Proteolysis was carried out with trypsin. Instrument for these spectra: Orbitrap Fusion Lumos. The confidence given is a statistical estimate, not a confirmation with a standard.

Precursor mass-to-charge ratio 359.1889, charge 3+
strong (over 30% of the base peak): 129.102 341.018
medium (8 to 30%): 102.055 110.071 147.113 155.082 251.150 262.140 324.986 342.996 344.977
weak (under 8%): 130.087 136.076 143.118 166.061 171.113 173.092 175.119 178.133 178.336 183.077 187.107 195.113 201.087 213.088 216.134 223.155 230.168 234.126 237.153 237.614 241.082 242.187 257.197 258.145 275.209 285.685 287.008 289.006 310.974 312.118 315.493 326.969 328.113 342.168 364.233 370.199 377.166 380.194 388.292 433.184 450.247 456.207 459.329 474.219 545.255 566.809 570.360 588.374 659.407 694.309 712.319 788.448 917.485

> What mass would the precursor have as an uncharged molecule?
Take the m/z, subtract 1.00728, multiply what remains by 3, and you get 1074.545 Da.

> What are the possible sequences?
IHIHTPDDK - almost certain

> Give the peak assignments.
110.071 [imm H] | 129.102 [y1-H2O] | 130.087 [y1-NH3] | 147.113 [y1] | 223.155 [a2] | 237.614 [y4++] | 251.150 [b2] | 262.140 [y2] | 364.233 [b3] | 377.166 [y3] | 456.207 [y4-H2O] | 474.219 [y4] | 694.309 [y6-H2O] | 712.319 [y6]

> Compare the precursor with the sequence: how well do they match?
Expected m/z 359.1892; deviation -0.9 ppm.

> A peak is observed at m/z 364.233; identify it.
mz=364.233; ion=b3; description=the first 3 residues (IHI), charge 1+